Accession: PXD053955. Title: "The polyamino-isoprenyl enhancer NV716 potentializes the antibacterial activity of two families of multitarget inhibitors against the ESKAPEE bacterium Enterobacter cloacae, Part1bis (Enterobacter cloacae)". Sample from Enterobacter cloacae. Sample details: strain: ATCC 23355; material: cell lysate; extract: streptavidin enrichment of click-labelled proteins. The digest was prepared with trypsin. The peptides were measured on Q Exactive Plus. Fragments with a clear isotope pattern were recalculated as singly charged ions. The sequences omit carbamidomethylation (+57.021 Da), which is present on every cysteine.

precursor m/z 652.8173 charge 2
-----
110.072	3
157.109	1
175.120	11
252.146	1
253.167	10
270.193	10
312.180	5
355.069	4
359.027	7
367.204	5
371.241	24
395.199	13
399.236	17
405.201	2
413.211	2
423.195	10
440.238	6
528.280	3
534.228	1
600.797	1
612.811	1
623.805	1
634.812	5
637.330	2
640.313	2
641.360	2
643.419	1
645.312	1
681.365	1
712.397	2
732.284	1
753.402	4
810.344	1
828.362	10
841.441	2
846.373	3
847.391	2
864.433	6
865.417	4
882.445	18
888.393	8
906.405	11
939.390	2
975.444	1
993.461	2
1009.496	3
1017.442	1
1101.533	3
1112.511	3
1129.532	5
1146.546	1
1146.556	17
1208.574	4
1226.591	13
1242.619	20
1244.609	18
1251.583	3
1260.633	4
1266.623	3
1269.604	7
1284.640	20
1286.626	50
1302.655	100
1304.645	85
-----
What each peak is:
  175.120 y1 +R
  312.180 y2 +H
  440.238 y3 +Q
  906.405 y7
  270.193 b2 +LR
  399.236 b3 +E
  528.280 b4 +E
  641.360 b5 +I
  712.397 b6 +A
  993.461 b8 +E(al)Q
  157.109 y1-18
  888.393 y7-18
  1017.442 y8-18
  253.167 b2-17
  847.391 b7-18
  975.444 b8-18
  1112.511 b9-18
  371.241 a3
  110.072 Imm-H
Peptide: LREEIAEQHR with an aluminium ion in place of three protons (+23.958 Da) (unlocalised), very likely, 90%